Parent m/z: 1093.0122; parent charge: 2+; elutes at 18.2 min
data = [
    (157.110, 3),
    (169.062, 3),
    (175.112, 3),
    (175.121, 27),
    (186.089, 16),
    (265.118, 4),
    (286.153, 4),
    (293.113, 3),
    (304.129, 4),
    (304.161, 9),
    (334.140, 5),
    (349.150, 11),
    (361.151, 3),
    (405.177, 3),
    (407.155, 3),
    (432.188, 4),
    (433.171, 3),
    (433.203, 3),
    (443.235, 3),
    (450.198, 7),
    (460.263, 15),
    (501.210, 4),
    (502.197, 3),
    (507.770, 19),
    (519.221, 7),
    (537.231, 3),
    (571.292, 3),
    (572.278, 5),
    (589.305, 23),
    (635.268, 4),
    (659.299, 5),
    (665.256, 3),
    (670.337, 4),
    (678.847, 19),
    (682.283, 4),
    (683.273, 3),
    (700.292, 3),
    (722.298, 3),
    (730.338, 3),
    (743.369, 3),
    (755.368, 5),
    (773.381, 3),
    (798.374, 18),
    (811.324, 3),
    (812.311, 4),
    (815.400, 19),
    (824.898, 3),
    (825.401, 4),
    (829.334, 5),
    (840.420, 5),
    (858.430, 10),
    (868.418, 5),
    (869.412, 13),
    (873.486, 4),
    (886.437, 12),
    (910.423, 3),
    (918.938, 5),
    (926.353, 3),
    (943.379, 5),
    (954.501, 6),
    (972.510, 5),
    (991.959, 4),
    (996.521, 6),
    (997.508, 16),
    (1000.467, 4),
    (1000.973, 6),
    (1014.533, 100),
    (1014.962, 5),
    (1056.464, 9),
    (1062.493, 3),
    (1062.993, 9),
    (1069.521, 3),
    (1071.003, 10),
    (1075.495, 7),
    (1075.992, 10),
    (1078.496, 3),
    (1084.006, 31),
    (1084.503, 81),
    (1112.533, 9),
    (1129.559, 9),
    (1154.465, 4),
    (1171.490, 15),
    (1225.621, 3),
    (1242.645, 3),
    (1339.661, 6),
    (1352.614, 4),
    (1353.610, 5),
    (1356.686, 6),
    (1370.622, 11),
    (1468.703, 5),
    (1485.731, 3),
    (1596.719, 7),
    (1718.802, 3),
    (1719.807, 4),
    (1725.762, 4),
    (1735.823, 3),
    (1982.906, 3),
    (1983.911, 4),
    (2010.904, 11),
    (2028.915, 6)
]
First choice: ANYTSYENIDKAPEERER 99%
PTMs: none
Formula: C92H141N27O35
Precursor mass error: +0.7 ppm
Share of listed intensity explained: 81%
Cleavages seen: 15 of 17
Identified fragments: 175.121 y1, 304.161 y2, 460.263 y3, 589.305 y4, 815.400 y6, 886.437 y7, 1014.533 y8, 1129.559 y9, 1242.645 y10, 1356.686 y11, 678.847 y11++, 1485.731 y12, 743.369 y12++, 824.898 y13++, 1735.823 y14, 868.418 y14++, 918.938 y15++, 1000.467 y16++, 186.089 b2, 349.150 b3, 450.198 b4, 537.231 b5, 700.292 b6, 829.334 b7, 943.379 b8, 1056.464 b9, 1171.490 b10, 1370.622 b12, 1596.719 b14, 1725.762 b15, 2010.904 b17, 157.110 y1-H2O, 286.153 y2-H2O, 443.235 y3-NH3, 571.292 y4-H2O, 572.278 y4-NH3, 798.374 y6-NH3, 869.412 y7-NH3, 996.521 y8-H2O, 997.508 y8-NH3, 1112.533 y9-NH3, 1225.621 y10-NH3, 1339.661 y11-NH3, 670.337 y11-NH3++, 1468.703 y12-NH3, 1718.802 y14-NH3, 910.423 y15-NH3++, 1982.906 y16-NH3, 991.959 y16-NH3++, 169.062 b2-NH3, 432.188 b4-H2O, 433.171 b4-NH3, 519.221 b5-H2O, 682.283 b6-H2O, 683.273 b6-NH3, 811.324 b7-H2O, 812.311 b7-NH3, 926.353 b8-NH3, 1154.465 b10-NH3, 1352.614 b12-H2O, 1084.006 p-H2O++, 1084.503 p-NH3++, 265.118 YT internal, 293.113 YE internal, 407.155 YEN internal, 825.401 y13++ M+1, 1000.973 y16++ M+1, 1353.610 b12-H2O M+1, 1719.807 y14-NH3 M+1, 1983.911 y16-NH3 M+1

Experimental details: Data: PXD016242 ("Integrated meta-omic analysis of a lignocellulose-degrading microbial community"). Conditions of this sample: organism: SEM1b microbial consortium (Ruminiclostridium thermocellum, Coprothermobacter proteolyticus, Methanothermobacter thermautotrophicus and others); material: cells from culture; medium: spruce cellulose medium; time: 23 h. Protease: trypsin. Setup: Q Exactive, HCD.